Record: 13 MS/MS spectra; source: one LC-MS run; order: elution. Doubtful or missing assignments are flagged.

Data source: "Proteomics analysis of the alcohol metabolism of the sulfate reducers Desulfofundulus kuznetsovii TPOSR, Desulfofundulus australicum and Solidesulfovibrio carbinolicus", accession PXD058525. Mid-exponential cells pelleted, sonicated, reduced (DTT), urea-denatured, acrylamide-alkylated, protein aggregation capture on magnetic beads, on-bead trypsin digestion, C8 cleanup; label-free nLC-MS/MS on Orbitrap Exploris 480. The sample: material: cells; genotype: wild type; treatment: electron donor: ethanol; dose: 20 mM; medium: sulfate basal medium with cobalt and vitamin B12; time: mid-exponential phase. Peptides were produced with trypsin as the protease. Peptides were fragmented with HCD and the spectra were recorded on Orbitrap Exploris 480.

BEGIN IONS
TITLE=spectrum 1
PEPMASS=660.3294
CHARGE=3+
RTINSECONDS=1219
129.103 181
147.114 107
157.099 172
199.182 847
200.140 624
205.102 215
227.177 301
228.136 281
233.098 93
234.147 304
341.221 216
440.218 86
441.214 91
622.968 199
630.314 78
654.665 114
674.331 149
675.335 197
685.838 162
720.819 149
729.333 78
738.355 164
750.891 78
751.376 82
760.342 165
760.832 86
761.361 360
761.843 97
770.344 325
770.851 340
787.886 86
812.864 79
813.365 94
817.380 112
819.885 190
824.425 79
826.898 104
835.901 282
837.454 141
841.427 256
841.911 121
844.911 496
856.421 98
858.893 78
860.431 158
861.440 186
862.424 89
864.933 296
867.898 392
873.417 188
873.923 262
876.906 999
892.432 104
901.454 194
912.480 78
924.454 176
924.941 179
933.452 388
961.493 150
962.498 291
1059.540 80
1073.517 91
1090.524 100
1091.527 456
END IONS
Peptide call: ILNVVGRPVDEM[+15.9949]GPVDSK with a calcium ion in place of two protons (+37.947 Da); the site is not settled (35%)
Fragment matches:
147.114: y(1) +K
234.147: y(2) +S
720.819: y(13)++
770.344: y(14)++ +V
819.885: y(15)++ +V
876.906: y(16)++ +N
933.452: y(17)++ +L
227.177: b(2) +IL
341.221: b(3) +N
873.417: b(16)++
129.103: y(1)-H2O
738.355: y(14)-CH4SO++
761.843: y(14)-NH3++
787.886: y(15)-CH4SO++
844.911: y(16)-CH4SO++
867.898: y(16)-H2O++
901.454: y(17)-CH4SO++
924.941: y(17)-NH3++
199.182: a(2)
770.851: y(14)++ 13C
873.923: b(16)++ 13C

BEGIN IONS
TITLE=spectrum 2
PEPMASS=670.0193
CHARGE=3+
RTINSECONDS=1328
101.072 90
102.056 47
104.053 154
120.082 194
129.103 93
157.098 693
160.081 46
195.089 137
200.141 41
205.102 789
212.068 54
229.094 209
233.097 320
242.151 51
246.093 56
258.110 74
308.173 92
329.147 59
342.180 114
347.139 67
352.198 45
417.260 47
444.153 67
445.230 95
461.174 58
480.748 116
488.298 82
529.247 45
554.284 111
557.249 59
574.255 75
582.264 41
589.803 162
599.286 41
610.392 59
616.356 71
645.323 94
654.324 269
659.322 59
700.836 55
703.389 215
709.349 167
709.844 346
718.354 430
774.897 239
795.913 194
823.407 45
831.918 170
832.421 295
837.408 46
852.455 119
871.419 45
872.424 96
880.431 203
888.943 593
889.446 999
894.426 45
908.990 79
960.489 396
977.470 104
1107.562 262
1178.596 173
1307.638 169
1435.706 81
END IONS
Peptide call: VEVSREEALERFSAAGEK picked at isotope +1 (35%)
Fragment matches:
1107.562: y(10)
554.284: y(10)++
1178.596: y(11) +A
589.803: y(11)++
1307.638: y(12) +E
654.324: y(12)++
645.323: y(12)-H2O++
709.844: y(13)-H2O++

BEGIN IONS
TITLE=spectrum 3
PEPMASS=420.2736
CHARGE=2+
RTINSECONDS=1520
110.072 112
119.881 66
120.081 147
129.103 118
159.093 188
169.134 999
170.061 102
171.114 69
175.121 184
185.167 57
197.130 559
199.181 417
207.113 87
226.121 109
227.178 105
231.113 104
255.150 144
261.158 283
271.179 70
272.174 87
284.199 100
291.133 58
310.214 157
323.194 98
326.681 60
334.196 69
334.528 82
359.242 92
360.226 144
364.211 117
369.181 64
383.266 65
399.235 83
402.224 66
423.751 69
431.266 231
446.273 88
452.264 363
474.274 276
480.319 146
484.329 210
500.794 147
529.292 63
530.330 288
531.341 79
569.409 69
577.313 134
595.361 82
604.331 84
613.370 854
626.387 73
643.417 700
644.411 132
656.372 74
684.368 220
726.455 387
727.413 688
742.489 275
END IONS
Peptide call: PVIVAVNK (99%)
Fragment matches:
261.158: y(2) +NK
360.226: y(3) +V
431.266: y(4) +A
530.330: y(5) +V
643.417: y(6) +I
742.489: y(7) +V
197.130: b(2) +PV
310.214: b(3) +I
480.319: b(5) +VA
129.103: y(1)-H2O
626.387: y(6)-NH3
169.134: a(2)
284.199: IVA internal
383.266: VIVA internal

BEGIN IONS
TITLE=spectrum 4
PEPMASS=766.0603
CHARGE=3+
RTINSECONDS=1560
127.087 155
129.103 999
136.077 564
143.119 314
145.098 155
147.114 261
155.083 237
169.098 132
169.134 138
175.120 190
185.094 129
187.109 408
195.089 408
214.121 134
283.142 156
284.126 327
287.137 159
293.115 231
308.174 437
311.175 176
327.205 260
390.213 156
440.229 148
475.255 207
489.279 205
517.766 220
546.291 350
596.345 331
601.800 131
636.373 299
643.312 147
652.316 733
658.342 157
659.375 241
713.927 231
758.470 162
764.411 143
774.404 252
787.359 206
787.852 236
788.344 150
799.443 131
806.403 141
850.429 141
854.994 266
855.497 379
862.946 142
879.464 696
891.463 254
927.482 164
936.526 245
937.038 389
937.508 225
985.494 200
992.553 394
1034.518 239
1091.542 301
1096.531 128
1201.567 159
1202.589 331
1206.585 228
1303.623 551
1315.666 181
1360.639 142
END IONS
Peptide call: IKDAPAPADLPDGPYDIAAQEK picked at isotope +1 (99%)
Protein match: Metal-dependent carboxypeptidase (C3Y92_08940, A0A4P6HLB2) | Protein positions: 190-211
Fragment matches:
147.114: y(1) +K
475.255: y(4) +AQE
546.291: y(5) +A
659.375: y(6) +I
774.404: y(7) +D
1034.518: y(9) +PY
517.766: y(9)++
1091.542: y(10) +G
1206.585: y(11) +D
1303.623: y(12) +P
652.316: y(12)++
850.429: y(16)++
596.345: b(6)
879.464: b(9) +PAD
440.229: b(9)++
992.553: b(10) +L
129.103: y(1)-H2O
643.312: y(12)-H2O++
284.126: DAP internal
136.077: imm. Y

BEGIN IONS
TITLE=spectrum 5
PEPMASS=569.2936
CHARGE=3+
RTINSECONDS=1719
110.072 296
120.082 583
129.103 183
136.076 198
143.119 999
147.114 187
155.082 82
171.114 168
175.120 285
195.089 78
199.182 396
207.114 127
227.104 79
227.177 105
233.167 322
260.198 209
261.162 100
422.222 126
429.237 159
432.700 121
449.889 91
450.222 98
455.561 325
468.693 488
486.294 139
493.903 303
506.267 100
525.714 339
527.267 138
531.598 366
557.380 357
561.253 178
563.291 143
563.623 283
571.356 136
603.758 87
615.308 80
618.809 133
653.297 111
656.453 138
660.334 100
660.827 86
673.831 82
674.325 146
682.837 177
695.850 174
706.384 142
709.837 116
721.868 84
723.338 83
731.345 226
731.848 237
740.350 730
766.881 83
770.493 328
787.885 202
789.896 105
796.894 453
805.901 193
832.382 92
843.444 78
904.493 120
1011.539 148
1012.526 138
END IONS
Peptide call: ILDQGQAGDNVGVLLR, carrying a calcium ion in place of two protons (+37.947 Da) at an undetermined site (90%)
Protein match: Elongation factor Tu (tuf, A0A4P6HN18) | Protein positions: 268-283
Fragment matches:
175.120: y(1) +R
557.380: y(5)
656.453: y(6) +V
770.493: y(7) +N
618.809: y(12)++
682.837: y(13)++ +Q
455.561: y(13)+++
740.350: y(14)++ +D
493.903: y(14)+++
796.894: y(15)++ +L
531.598: y(15)+++
227.177: b(2) +IL
673.831: y(13)-H2O++
674.325: y(13)-NH3++
731.345: y(14)-H2O++
787.885: y(15)-H2O++
199.182: a(2)
563.291: prec-H2O+++
563.623: prec-NH3+++
731.848: y(14)-H2O++ 13C

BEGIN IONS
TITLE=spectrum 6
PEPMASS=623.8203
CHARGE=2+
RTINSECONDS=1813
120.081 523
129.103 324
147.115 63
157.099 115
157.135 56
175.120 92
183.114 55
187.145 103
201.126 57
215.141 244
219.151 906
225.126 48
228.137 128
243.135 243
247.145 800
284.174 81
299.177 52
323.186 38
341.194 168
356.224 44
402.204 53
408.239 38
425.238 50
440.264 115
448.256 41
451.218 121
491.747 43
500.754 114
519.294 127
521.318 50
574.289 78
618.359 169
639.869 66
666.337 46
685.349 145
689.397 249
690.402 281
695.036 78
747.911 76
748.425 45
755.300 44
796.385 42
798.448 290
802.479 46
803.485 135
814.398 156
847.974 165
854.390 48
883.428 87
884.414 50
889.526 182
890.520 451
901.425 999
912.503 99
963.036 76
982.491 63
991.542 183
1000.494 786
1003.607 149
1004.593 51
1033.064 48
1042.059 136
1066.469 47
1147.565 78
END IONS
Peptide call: VFVSENMVGHK (99%)
Protein match: Small ribosomal subunit protein uS19 (rpsS, A0A4P6I3I0) | Protein positions: 60-70
Fragment matches:
147.115: y(1) +K
284.174: y(2) +H
341.194: y(3) +G
440.264: y(4) +V
685.349: y(6) +NM
814.398: y(7) +E
901.425: y(8) +S
451.218: y(8)++
1000.494: y(9) +V
500.754: y(9)++
1147.565: y(10) +F
574.289: y(10)++
247.145: b(2) +VF
129.103: y(1)-H2O
323.186: y(3)-H2O
796.385: y(7)-H2O
982.491: y(9)-H2O
491.747: y(9)-H2O++
219.151: a(2)
157.099: VG internal
120.081: imm. F

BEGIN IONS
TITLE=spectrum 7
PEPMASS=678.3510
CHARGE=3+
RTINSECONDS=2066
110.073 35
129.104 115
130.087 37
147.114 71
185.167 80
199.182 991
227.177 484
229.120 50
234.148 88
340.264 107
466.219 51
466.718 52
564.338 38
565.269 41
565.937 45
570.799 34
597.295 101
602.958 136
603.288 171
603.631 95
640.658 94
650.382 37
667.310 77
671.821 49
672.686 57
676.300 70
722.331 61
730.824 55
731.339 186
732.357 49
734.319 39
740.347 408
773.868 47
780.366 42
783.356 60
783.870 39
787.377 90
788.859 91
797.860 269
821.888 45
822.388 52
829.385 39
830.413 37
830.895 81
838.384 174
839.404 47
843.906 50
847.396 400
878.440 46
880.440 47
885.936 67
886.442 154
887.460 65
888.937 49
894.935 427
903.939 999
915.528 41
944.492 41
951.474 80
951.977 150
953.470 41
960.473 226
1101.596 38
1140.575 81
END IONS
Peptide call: IILVDHSDLAQSLENLSK plus a calcium ion in place of two protons (+37.947 Da), site not determined (90%)
Protein match: inorganic diphosphatase (C3Y92_11915, A0A4P6HRG7) | Protein positions: 69-86
Fragment matches:
147.114: y(1) +K
234.148: y(2) +S
1140.575: y(10)
671.821: y(12)++ +SD
740.347: y(13)++ +H
797.860: y(14)++ +D
847.396: y(15)++ +V
565.269: y(15)+++
903.939: y(16)++ +L
602.958: y(16)+++
960.473: y(17)++ +I
640.658: y(17)+++
227.177: b(2) +II
340.264: b(3) +L
843.906: b(15)++
129.104: y(1)-H2O
130.087: y(1)-NH3
731.339: y(13)-H2O++
788.859: y(14)-H2O++
838.384: y(15)-H2O++
894.935: y(16)-H2O++
951.474: y(17)-H2O++
951.977: y(17)-NH3++
199.182: a(2)
672.686: prec-NH3+++
229.120: DL internal
110.073: imm. H
603.288: y(16)+++ 13C

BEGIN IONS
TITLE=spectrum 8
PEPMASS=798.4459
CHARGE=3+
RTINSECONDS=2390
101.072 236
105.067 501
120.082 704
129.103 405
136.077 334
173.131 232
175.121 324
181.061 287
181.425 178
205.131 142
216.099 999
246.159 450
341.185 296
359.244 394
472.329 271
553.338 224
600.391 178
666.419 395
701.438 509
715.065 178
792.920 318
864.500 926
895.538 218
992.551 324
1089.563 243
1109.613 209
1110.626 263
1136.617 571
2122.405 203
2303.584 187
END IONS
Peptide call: SQPDKVLILDFGSQYTQLIAR picked at isotope +1 (90%)
Protein match: GMP synthase [glutamine-hydrolyzing] (guaA, A0A4P6HKK7) | Protein positions: 2-22
Fragment matches:
175.121: y(1) +R
246.159: y(2) +A
359.244: y(3) +I
472.329: y(4) +L
600.391: y(5) +Q
701.438: y(6) +T
864.500: y(7) +Y
992.551: y(8) +Q
1136.617: y(10) +GS
216.099: b(2) +SQ
1109.613: b(10)
341.185: PDK internal
553.338: PDKVL internal
101.072: imm. Q
120.082: imm. F
136.077: imm. Y
1110.626: b(10) 13C

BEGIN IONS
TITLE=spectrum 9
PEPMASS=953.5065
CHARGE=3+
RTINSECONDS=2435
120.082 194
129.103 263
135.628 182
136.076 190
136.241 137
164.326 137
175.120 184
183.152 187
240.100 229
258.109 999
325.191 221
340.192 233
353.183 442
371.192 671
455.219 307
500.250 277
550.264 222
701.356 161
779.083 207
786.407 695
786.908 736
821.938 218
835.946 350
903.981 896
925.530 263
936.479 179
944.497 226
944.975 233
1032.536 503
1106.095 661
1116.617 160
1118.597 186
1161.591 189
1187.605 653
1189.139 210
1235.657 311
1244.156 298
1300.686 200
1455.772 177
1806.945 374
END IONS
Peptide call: EQIIYFGTVPLMTEKGTFIINGTER picked at isotope +1 (90%)
Protein match: DNA-directed RNA polymerase subunit beta (rpoB, A0A4P6HLU9) | Protein positions: 118-142
Fragment matches:
175.120: y(1) +R
1235.657: y(11)
1806.945: y(16)
903.981: y(16)++
1032.536: y(19)++ +GTV
1106.095: y(20)++ +F
1187.605: y(21)++ +Y
1244.156: y(22)++ +I
1300.686: y(23)++ +I
258.109: b(2) +EQ
371.192: b(3) +I
944.497: y(17)-H2O++
240.100: b(2)-H2O
353.183: b(3)-H2O
120.082: imm. F
136.076: imm. Y

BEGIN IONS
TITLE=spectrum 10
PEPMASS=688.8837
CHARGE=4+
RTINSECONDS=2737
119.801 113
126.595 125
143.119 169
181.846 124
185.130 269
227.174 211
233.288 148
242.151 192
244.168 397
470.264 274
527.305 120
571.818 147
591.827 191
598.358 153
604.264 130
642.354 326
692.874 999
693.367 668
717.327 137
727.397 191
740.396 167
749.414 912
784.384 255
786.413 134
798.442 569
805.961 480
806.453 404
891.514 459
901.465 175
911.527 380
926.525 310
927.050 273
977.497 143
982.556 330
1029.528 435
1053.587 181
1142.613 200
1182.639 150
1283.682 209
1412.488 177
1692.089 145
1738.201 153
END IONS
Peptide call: IALQN[+0.9840]SSSVAGLLLTTEAAIAEKPEPK (80%) or IALQ[+0.9840]NSSSVAGLLLTTEAAIAEKPEPK (15%)
The doubt is over which residue is modified.
Protein match: Chaperonin GroEL (groL, A0A4V0YRB5) | Protein positions: 502-528
Fragment matches for the leading candidate:
244.168: y(2) +PK
470.264: y(4) +PE
598.358: y(5) +K
727.397: y(6) +E
798.442: y(7) +A
911.527: y(8) +I
982.556: y(9) +A
1053.587: y(10) +A
527.305: y(10)++
1182.639: y(11) +E
591.827: y(11)++
1283.682: y(12) +T
642.354: y(12)++
692.874: y(13)++ +T
749.414: y(14)++ +L
805.961: y(15)++ +L
926.525: y(18)++ +AGL
185.130: b(2) +IA
901.465: b(9)
1029.528: b(11) +AG
1142.613: b(12) +L
740.396: y(14)-H2O++
784.384: b(8)-H2O
242.151: LQ internal

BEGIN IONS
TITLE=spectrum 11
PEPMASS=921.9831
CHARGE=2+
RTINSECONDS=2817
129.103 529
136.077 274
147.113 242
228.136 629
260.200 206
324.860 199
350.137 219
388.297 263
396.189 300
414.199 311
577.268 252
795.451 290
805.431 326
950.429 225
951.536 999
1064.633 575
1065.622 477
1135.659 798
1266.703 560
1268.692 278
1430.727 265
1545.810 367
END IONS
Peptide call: AGVADYMALGVEMFKIK (99%)
Protein match: inorganic diphosphatase (C3Y92_11915, A0A4P6HRG7) | Protein positions: 171-187
Fragment matches:
147.113: y(1) +K
260.200: y(2) +I
388.297: y(3) +K
795.451: y(6) +EMF
951.536: y(8) +GV
1064.633: y(9) +L
1135.659: y(10) +A
1266.703: y(11) +M
228.136: b(3) +AGV
414.199: b(5) +AD
577.268: b(6) +Y
129.103: y(1)-H2O
396.189: b(5)-H2O
350.137: ADY internal
136.077: imm. Y

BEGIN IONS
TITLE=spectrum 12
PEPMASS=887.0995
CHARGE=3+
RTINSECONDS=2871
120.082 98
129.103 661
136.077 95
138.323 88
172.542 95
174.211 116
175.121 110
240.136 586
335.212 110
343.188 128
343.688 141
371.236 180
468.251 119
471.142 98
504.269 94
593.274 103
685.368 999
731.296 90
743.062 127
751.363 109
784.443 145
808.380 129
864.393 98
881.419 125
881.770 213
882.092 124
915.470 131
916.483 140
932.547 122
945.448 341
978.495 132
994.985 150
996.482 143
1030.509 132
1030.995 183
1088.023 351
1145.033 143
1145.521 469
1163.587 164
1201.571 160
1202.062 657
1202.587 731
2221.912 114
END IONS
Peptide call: EKLDDAVAMIIYDNMMVPGINER and a sodium ion in place of a proton (+21.982 Da), position not fixed by the fragments (40%)
Fragment matches:
175.121: y(1) +R
685.368: y(6)
343.188: y(6)++
784.443: y(7) +V
915.470: y(8) +M
1145.033: y(20)++
1201.571: y(21)++ +L
371.236: b(3) +EKL
864.393: b(8)
240.136: b(2)-H2O
881.419: prec-NH3+++
136.077: imm. Y

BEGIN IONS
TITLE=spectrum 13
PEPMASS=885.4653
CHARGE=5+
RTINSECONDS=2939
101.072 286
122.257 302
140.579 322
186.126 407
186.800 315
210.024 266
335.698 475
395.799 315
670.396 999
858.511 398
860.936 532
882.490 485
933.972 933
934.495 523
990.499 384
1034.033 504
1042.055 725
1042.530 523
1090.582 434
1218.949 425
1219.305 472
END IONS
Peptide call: MVELLKQPQYKPM[+15.9949]NVAEQVISLFAGTRGFMDDVPVEAVR picked at isotope +1 (30%) or M[+15.9949]VELLKQPQYKPMNVAEQVISLFAGTRGFMDDVPVEAVR picked at isotope +1 (20%)
The doubt is over which residue is modified.
Fragment matches for the leading candidate:
670.396: y(6)
335.698: y(6)++
933.972: y(17)++
990.499: y(18)++ +L
1034.033: y(19)++ +S
1090.582: y(20)++ +I
101.072: imm. Q